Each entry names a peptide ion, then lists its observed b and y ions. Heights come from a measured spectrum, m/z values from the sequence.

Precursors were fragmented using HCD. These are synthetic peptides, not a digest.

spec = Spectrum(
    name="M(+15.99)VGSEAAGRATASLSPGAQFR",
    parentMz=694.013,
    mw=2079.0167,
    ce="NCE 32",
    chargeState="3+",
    data={917.464: (100, "y19++"), 675.357: (38, "y6"), 780.916: (23, "y16++"), 888.953: (21, "y18++"), 762.389: (19, "y7"), 247.111: (18, "b2"), 338.182: (16, "y6++"), 845.437: (14, "y17++"), 745.397: (13, "y15++"), 966.998: (11, "y20++"), 175.119: (9, "y1"), 578.305: (8, "y5"), 304.133: (7, "b3"), 709.879: (7, "y14++"), 962.505: (6, "y9"), 875.473: (5, "y8"), 603.283: (3, "b13++"), 1033.542: (3, "y10"), 381.698: (2, "y7++"), 391.165: (2, "b4"), 521.283: (2, "y4"), 946.441: (2, "b10"), 1134.590: (2, "y11"), 322.187: (1, "y2"), 450.246: (1, "y3"), 517.275: (1, "y10++"), 524.248: (1, "b11++"), 681.368: (1, "y13++")}
)

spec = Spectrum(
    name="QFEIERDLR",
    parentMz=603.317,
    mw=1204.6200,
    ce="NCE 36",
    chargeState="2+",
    data={288.203: (100, "y2"), 918.432: (43, "b7"), 175.119: (23, "y1"), 401.233: (6, "y6++"), 803.405: (5, "b6"), 930.500: (5, "y7"), 280.169: (2, "y4++"), 405.177: (2, "b3"), 1031.516: (2, "b8"), 539.288: (1, "y8++"), 559.331: (1, "y4")}
)

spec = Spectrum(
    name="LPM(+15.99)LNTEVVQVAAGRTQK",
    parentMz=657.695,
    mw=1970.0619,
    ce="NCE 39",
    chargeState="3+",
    data={731.416: (100, "y7"), 830.484: (62, "y8"), 660.379: (44, "y6"), 958.543: (42, "y9"), 815.397: (25, "b7"), 589.342: (22, "y5"), 914.465: (22, "b8"), 147.113: (18, "y1"), 358.180: (15, "b3"), 1057.611: (15, "y10"), 471.264: (10, "b4"), 585.307: (10, "b5"), 366.212: (8, "y7++"), 686.354: (8, "b6"), 211.144: (7, "b2"), 1013.534: (5, "b9"), 1156.680: (5, "y11"), 376.219: (4, "y3"), 415.746: (4, "y8++"), 529.309: (4, "y10++"), 929.496: (4, "y17++"), 1141.592: (3, "b10"), 750.910: (2, "y14++")}
)

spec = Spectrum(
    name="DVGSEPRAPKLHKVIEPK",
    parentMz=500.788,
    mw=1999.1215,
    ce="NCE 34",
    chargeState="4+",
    data={187.108: (100, "y3++"), 596.016: (78, "y16+++"), 244.166: (43, "y2"), 215.103: (10, "b2"), 504.984: (9, "y13+++"), 425.761: (8, "y7++"), 713.456: (7, "y6"), 147.113: (6, "y1"), 585.361: (5, "y5"), 577.009: (4, "y15+++"), 850.515: (4, "y7"), 482.303: (3, "y8++"), 756.972: (3, "y13++"), 486.292: (2, "y4"), 357.231: (1, "y6++"), 547.998: (1, "y14+++"), 629.039: (1, "y17+++"), 821.494: (1, "y14++")}
)

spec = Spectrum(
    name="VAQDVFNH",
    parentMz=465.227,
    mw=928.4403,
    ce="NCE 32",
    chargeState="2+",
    data={156.077: (100, "y1"), 631.283: (17, "y5"), 417.188: (16, "y3"), 270.120: (15, "y2"), 171.113: (11, "b2"), 830.379: (11, "y7"), 759.342: (4, "y6"), 299.171: (2, "b3"), 414.198: (2, "b4"), 380.175: (1, "y6++")}
)

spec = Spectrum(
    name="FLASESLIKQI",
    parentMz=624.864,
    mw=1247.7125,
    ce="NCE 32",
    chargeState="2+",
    data={261.160: (100, "b2"), 388.255: (73, "y3"), 988.567: (45, "y9"), 917.530: (22, "y8"), 260.160: (21, "y2"), 332.197: (18, "b3"), 501.340: (17, "y4"), 989.567: (17, "b9"), 701.456: (14, "y6"), 830.498: (7, "y7"), 132.102: (6, "y1"), 614.424: (5, "y5"), 748.388: (5, "b7"), 419.229: (4, "b4"), 635.304: (4, "b6"), 1101.651: (4, "y10"), 1117.625: (4, "b10"), 861.472: (3, "b8"), 548.271: (2, "b5")}
)